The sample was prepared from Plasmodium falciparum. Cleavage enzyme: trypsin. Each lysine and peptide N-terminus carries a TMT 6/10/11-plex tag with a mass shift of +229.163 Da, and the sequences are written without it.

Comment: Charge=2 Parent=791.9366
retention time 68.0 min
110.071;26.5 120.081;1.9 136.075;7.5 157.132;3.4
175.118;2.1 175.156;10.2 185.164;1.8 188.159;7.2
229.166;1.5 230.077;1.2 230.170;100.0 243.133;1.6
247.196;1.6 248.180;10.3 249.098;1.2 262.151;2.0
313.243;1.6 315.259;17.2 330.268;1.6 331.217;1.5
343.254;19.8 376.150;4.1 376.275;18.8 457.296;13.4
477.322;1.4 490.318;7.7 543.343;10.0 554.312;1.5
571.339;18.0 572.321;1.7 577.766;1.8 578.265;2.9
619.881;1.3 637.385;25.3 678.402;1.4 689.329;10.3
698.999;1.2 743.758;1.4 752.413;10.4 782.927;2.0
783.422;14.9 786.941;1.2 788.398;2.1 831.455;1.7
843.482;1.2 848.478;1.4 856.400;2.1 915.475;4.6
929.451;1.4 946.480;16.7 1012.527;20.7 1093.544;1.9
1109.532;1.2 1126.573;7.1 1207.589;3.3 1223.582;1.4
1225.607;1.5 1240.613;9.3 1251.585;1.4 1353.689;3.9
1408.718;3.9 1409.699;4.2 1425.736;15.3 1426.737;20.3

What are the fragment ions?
[(120.08, "imm. F"), (136.08, "imm. Y"), (230.17, "cleaved tag"), (315.26, "a1"), (343.25, "b1"), (376.15, "internal-PYD"), (376.28, "y1"), (457.30, "b2"), (490.32, "y2"), (543.34, "a3"), (554.31, "b3-NH3"), (571.34, "b3"), (637.39, "y3"), (752.41, "y4"), (782.93, "parent-H2O^2"), (783.42, "parent-NH3^2"), (831.46, "b5"), (915.48, "y5"), (929.45, "b6-NH3"), (946.48, "b6"), (1012.53, "y6"), (1093.54, "b7"), (1126.57, "y7"), (1207.59, "b8"), (1223.58, "y8-NH3"), (1240.61, "y8")]

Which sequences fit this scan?
INNPYDFNK
Assignment confidence: confident, 99%
Alternative assignments: -

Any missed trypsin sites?
Missed sites: 0.

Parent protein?
histone deacetylase (PF3D7_1472200, A0A144A4T0), residues 2222 to 2230.

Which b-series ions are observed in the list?
b1, b2, b3, b5, b6, b7 and b8.

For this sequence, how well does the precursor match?
Calculated m/z 791.9351 implies an error of +1.9 ppm.